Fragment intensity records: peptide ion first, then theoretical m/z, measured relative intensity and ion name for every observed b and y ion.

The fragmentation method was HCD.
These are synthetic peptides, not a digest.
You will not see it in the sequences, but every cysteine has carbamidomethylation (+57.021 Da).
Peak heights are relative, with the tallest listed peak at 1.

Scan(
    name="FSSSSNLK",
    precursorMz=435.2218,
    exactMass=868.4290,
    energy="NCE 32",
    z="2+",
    x=[147.1128, 235.1077, 260.1969, 461.2718, 548.3038, 635.3359, 722.3679],
    ab=[0.129, 0.200, 0.136, 0.038, 0.203, 0.847, 1.000],
    annotation=["y1", "b2", "y2", "y4", "y5", "y6", "y7"]
)

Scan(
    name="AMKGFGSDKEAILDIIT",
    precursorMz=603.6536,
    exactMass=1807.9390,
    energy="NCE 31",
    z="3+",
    x=[120.0655, 203.0849, 233.1496, 331.1798, 388.2013, 461.7262, 526.2475, 535.2697, 561.7661, 592.2912, 618.3081, 674.8501, 679.3232, 732.3636, 788.9056, 794.3502, 922.4451, 1051.4877, 1122.5248, 1235.6089, 1348.6930, 1463.7198, 1576.8040],
    ab=[0.263, 0.026, 0.161, 0.023, 0.030, 0.004, 0.016, 0.057, 0.080, 0.025, 0.228, 0.137, 0.017, 1.000, 0.196, 0.026, 0.013, 0.013, 0.025, 0.025, 0.008, 0.019, 0.004],
    annotation=["y1", "b2", "y2", "b3", "b4", "b9 2+", "b10 2+", "b5", "b11 2+", "b6", "b12 2+", "b13 2+", "b7", "b14 2+", "b15 2+", "b8", "b9", "b10", "b11", "b12", "b13", "b14", "b15"]
)

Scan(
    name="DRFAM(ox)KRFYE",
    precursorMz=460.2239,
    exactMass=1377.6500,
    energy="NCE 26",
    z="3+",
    x=[148.0604, 245.6241, 272.1353, 311.1237, 319.1418, 371.6978, 419.2037, 445.2155, 458.1922, 461.2398, 480.7340, 490.2408, 534.7740, 554.2682, 614.2933, 616.3057, 637.2762, 742.3882, 889.4236],
    ab=[1.000, 0.012, 0.047, 0.171, 0.059, 0.063, 0.138, 0.435, 0.019, 0.296, 0.030, 0.303, 0.225, 0.065, 0.146, 0.983, 0.056, 0.124, 0.014],
    annotation=["y1", "b4 2+", "b2", "y2", "b5 2+", "y5 2+", "b3", "y6 2+", "y3", "b7 2+", "y7 2+", "b4", "b8 2+", "y8 2+", "y4", "b9 2+", "b5", "y5", "y6"]
)